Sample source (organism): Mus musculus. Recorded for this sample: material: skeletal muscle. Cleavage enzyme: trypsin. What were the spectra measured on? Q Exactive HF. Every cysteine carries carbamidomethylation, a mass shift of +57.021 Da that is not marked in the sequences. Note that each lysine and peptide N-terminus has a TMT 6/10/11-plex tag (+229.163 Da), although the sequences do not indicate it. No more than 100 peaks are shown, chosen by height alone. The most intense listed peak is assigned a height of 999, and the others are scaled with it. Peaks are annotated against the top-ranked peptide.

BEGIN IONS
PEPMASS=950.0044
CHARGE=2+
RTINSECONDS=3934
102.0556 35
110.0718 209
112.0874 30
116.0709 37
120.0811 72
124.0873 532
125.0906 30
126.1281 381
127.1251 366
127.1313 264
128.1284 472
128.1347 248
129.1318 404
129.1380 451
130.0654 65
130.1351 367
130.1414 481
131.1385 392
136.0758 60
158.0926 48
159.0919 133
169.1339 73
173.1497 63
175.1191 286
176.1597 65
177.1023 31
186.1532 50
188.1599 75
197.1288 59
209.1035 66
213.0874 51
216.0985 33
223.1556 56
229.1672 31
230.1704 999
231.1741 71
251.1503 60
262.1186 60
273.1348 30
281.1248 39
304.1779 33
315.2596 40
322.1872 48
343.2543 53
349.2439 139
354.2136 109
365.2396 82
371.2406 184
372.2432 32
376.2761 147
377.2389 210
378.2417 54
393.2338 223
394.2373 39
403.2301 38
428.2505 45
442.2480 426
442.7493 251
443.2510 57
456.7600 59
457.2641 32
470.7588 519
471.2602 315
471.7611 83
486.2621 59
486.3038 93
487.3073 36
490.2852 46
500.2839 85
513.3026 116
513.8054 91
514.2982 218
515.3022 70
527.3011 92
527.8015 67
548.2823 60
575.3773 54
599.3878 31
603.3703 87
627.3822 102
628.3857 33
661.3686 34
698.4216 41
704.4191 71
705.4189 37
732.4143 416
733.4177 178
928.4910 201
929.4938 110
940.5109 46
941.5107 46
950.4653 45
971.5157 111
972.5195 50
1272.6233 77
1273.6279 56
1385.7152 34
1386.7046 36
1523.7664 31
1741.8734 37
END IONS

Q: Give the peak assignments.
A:
| m/z | ion |
|---|---|
| 175.12 | y1 |
| 371.24 | y3 |
| 500.28 | y4 |
| 928.49 | y7 |
| 1272.62 | y11 |
| 1385.72 | y12 |
| 377.24 | b1 |
| 514.30 | b2 |
| 627.38 | b3 |
| 698.42 | b4 |
| 971.52 | b7 |
| 486.26 | b7++ |
| 158.09 | y1-NH3 |
| 354.21 | y3-NH3 |
| 349.24 | a1 |
| 486.30 | a2 |
| 599.39 | a3 |
| 322.19 | internal HLA |
| 102.06 | immonium E |
| 110.07 | immonium H |
| 112.09 | immonium R-NH3 |
| 120.08 | immonium F |
| 159.09 | immonium W |
| 230.17 | tag ion |
| 126.13 | reporter |
| 127.13 | reporter |
| 127.13 | reporter |
| 128.13 | reporter |
| 128.13 | reporter |
| 129.13 | reporter |
| 129.14 | reporter |
| 130.14 | reporter |
| 130.14 | reporter |
| 131.14 | reporter |
| 231.17 | tag ion isotope |
| 372.24 | y3 isotope |
| 378.24 | b1 isotope |
| 487.31 | a2 isotope |
| 515.30 | b2 isotope |
| 628.39 | b3 isotope |
| 929.49 | y7 isotope |
| 972.52 | b7 isotope |
| 1273.63 | y11 isotope |

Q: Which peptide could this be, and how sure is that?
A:
#1 FHLASADWIEEPVR (confidence 99%)

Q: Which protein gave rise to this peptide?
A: Large ribosomal subunit protein mL62 (Mrpl58, Q8R035), residues 103 to 116.

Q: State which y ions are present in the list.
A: y1, y3, y4, y7, y11 and y12.

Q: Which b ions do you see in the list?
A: b1, b2, b3, b4 and b7.

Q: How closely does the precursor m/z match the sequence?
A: The error is +2.8 ppm, given a calculated m/z of 950.0017.